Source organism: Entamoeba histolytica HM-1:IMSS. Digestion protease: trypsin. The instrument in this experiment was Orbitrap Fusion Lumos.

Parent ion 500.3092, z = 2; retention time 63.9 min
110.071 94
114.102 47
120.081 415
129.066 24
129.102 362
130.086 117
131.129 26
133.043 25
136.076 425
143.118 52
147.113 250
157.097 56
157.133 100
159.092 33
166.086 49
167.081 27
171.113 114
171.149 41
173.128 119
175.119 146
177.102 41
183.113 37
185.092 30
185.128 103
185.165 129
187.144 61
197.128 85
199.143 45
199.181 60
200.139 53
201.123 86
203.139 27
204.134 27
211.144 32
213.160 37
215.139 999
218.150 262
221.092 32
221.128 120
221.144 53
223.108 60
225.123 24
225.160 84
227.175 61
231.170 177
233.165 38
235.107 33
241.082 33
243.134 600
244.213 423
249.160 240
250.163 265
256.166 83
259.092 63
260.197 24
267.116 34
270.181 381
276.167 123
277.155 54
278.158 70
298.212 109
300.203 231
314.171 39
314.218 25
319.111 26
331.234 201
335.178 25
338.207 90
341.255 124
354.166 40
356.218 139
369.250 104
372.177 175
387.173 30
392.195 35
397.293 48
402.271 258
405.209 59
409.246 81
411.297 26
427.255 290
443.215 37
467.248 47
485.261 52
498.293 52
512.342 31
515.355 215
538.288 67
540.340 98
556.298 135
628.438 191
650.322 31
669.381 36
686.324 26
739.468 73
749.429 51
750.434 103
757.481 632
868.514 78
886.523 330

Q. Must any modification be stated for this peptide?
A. Modifications to report: none.

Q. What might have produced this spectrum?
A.
1. LEELLAIAK: very high

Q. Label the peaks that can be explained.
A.
mz,ion
147.113,y1
218.150,y2
331.234,y3
402.271,y4
515.355,y5
628.438,y6
757.481,y7
886.523,y8
243.134,b2
372.177,b3
485.261,b4
669.381,b6
129.102,y1-18
130.086,y1-17
200.139,y2-18
201.123,y2-17
739.468,y7-18
868.514,y8-18
225.123,b2-18
354.166,b3-18
467.248,b4-18
215.139,a2
256.166,int(AIA)
298.212,int(LLA)
338.207,int(ELL-18)
356.218,int(ELL)
369.250,int(LAIA)
411.297,int(LLAI)
427.255,int(ELLA)

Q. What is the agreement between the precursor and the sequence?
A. Using the theoretical m/z of 500.3079, one obtains an error of +2.6 ppm.

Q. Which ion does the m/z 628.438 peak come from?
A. At m/z 628.438: y6, corresponding to the last 6 residues (LLAIAK), charge 1+.

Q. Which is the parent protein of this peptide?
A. Aldose reductase, putative (EHI_029620, C4M7W2), residues 159 to 167; the same sequence is also encoded elsewhere (other genes: 2).